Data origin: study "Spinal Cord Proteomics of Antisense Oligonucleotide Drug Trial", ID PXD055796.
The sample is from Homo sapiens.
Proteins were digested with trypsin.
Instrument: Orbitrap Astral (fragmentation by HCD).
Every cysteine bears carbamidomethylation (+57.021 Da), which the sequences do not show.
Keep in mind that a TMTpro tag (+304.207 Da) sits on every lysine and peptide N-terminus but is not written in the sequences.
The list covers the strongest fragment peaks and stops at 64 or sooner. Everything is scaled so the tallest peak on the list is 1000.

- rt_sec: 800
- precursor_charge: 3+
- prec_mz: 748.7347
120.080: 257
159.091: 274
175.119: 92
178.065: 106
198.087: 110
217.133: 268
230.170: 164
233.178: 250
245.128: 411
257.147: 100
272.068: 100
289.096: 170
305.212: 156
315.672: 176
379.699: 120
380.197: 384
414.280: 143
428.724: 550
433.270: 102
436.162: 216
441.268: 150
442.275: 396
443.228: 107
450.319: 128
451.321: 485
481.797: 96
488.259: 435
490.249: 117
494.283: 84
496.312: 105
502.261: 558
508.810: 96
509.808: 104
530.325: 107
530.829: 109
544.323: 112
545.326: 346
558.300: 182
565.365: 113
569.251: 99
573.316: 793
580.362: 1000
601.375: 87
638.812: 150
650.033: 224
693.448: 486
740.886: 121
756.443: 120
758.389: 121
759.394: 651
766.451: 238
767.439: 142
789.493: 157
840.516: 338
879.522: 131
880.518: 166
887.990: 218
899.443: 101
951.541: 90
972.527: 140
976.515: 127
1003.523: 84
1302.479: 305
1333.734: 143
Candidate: HMWPFICQFIEK
Probability: 99%
Modifications: only the fixed ones
Monoisotopic mass: 2243.1881 Da
Error: -2.6 ppm
Bond coverage: 10 of 11
From protein: Extended synaptotagmin-2 (ESYT2, A0FGR8)
Position in protein: 204-215
Observed mass: 2243.182 Da
Order taken from the database: I6-C7
Assignments:
580.362: y2
573.316: b2
759.394: b3
502.261: b5²⁺
428.724: b4²⁺
693.448: y3
451.321: y1
245.128: int PF
442.275: b1
380.197: b3²⁺
545.326: a2
840.516: y4
159.091: imm(W)
217.133: int PF-CO
120.080: imm(F)
436.162: int CQF
289.096: int CQ
305.212: intact tag
638.812: b7²⁺
414.280: a1
951.541: y5-NH3
1003.523: b5